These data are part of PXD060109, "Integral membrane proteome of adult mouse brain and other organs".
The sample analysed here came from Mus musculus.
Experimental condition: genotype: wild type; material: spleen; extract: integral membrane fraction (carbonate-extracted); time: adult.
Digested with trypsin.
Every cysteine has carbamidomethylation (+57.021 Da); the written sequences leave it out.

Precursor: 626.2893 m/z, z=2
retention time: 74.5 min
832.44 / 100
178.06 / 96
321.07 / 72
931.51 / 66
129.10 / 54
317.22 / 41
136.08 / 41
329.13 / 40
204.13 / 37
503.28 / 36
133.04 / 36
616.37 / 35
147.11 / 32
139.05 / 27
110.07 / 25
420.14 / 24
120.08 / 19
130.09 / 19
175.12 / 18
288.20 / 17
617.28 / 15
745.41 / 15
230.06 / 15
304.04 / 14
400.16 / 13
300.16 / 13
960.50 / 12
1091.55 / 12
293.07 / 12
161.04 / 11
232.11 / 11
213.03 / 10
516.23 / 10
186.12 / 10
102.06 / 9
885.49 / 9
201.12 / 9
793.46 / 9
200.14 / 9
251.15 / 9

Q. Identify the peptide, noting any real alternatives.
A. CCVSELGELGK
Chance of being right: 0.99

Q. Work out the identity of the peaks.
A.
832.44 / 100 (y8+)
178.06 / 96 (unknown)
321.07 / 72 (b2+)
931.51 / 66 (y9+)
129.10 / 54 (y1-H2O+)
317.22 / 41 (y3+)
136.08 / 41 (unknown)
329.13 / 40 (unknown)
204.13 / 37 (y2+)
503.28 / 36 (y5+)
133.04 / 36 (a1+)
616.37 / 35 (y6+)
147.11 / 32 (y1+)
139.05 / 27 (unknown)
110.07 / 25 (unknown)
420.14 / 24 (b3+)
120.08 / 19 (unknown)
130.09 / 19 (y1-NH3+)
175.12 / 18 (unknown)
288.20 / 17 (unknown)
617.28 / 15 (p-H2O++)
745.41 / 15 (y7+)
230.06 / 15 (unknown)
304.04 / 14 (unknown)
400.16 / 13 (unknown)
300.16 / 13 (int. ELG)
960.50 / 12 (unknown)
1091.55 / 12 (y10+)
293.07 / 12 (a2+)
161.04 / 11 (unknown)
232.11 / 11 (unknown)
213.03 / 10 (unknown)
516.23 / 10 (unknown)
186.12 / 10 (y2-H2O+)
102.06 / 9 (imm E)
885.49 / 9 (unknown)
201.12 / 9 (unknown)
793.46 / 9 (unknown)
200.14 / 9 (unknown)
251.15 / 9 (unknown)

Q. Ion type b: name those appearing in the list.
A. b2 and b3.

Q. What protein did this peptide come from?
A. V-type proton ATPase 116 kDa subunit a 1 (Atp6v0a1, Q9Z1G4), residues 24 to 34.

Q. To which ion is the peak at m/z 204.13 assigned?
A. m/z 204.13 corresponds to y2+, i.e. the last 2 residues (GK), charge 1+.